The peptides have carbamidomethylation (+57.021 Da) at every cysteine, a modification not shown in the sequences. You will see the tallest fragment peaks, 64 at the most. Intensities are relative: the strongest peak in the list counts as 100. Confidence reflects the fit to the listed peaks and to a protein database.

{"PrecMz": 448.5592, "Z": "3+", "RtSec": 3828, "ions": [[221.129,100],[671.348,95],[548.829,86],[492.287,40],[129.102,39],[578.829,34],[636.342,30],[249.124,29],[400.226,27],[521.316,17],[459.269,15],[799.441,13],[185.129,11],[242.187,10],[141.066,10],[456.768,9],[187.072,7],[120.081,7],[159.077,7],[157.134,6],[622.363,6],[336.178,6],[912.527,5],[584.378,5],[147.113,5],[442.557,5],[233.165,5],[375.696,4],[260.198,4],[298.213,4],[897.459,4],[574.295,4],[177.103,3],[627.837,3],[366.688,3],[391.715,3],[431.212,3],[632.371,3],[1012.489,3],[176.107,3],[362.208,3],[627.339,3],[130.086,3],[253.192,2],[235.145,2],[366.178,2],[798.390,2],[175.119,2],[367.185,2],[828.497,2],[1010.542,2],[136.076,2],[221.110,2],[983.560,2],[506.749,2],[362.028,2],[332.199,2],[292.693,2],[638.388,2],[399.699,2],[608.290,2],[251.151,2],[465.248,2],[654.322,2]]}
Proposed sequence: no peptide assigned

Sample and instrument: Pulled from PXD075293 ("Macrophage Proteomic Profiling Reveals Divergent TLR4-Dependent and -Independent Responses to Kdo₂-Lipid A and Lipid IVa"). The sample is from Mus musculus. Recorded for this sample: strain: immortalized bone-marrow-derived macrophages (iBMDM); material: cells; genotype: wild type; treatment: Pam3CSK4 priming then transfected Kdo2-lipid A (double stimulation); time: 6 h priming then 24 h transfection. Protein digestion was performed with trypsin. Instrument = LTQ Orbitrap Elite; fragmentation = HCD.